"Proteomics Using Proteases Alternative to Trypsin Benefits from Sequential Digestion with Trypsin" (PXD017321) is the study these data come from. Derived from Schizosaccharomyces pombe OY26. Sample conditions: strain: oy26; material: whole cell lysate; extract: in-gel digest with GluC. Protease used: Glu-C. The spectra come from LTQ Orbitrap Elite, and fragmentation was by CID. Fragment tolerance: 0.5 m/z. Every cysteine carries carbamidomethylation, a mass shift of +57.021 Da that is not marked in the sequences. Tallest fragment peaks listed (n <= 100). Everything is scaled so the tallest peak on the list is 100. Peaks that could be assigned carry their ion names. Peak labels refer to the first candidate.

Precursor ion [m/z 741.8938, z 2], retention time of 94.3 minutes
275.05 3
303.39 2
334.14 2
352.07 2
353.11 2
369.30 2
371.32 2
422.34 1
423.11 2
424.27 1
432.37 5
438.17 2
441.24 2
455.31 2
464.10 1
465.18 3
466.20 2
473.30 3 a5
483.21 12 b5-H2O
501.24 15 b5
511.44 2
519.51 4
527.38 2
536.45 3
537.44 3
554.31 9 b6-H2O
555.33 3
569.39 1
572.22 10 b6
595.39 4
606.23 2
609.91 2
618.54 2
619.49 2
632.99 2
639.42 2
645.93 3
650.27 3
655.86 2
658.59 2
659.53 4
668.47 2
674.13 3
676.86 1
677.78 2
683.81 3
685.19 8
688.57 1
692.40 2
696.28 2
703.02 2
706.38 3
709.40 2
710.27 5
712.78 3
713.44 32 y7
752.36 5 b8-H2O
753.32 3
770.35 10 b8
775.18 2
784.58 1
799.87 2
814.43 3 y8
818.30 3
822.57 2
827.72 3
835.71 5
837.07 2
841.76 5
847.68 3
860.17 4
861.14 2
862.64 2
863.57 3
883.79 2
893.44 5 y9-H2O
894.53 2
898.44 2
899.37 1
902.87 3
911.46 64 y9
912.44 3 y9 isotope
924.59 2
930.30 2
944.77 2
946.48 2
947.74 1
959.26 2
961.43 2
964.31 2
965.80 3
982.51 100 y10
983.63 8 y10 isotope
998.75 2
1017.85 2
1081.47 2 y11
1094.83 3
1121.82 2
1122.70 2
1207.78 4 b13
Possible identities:
1) LSNSVAPTPGGILQE: 0.99
Modifications: none
Monoisotopic mass: 1481.7726 Da
Precursor mass error: +0.3 ppm
Matched intensity: 59%
Bonds covered: 6 of 14
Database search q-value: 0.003
Source protein: Heme A synthase-mitochondrial ferredoxin fusion protein (etp1, Q10361)
Location: 75-89
Organism: Schizosaccharomyces pombe
Neutral mass: 1481.773 Da
Stretches of unproven order: L1-S4, P9-L13, Q14-E15